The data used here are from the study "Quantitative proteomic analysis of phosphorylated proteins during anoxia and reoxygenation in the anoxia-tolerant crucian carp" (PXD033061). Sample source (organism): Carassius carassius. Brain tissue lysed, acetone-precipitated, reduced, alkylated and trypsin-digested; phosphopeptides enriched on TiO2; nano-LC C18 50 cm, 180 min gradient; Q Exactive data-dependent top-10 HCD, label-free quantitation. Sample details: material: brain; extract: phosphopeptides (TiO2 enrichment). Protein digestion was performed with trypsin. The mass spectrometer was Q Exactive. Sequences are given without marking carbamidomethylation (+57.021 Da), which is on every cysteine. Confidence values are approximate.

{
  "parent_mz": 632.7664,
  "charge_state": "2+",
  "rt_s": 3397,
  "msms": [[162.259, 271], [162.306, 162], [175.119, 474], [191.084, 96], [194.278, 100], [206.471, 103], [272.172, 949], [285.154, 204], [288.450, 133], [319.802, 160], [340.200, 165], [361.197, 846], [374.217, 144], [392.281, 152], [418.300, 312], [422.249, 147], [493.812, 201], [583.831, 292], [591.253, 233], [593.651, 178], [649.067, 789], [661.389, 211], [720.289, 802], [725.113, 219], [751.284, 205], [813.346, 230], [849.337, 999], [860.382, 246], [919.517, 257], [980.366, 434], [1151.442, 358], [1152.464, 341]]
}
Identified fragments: y1 +R at 175.119, y2 +W at 361.197, y4 +DD at 591.253, y5 +E at 720.289, y6 +E at 849.337, y7 +M at 980.366, y9 +GN at 1151.442, b3 +LGN at 285.154
Candidate peptides:
1. LGNMEEDDWR (confidence 99%)
Modified residues: none | Monoisotopic mass: 1263.5190 Da | Share of listed intensity explained: 42% | Observed mass: 1263.518 Da | Peptide ends: one end was not made by the enzyme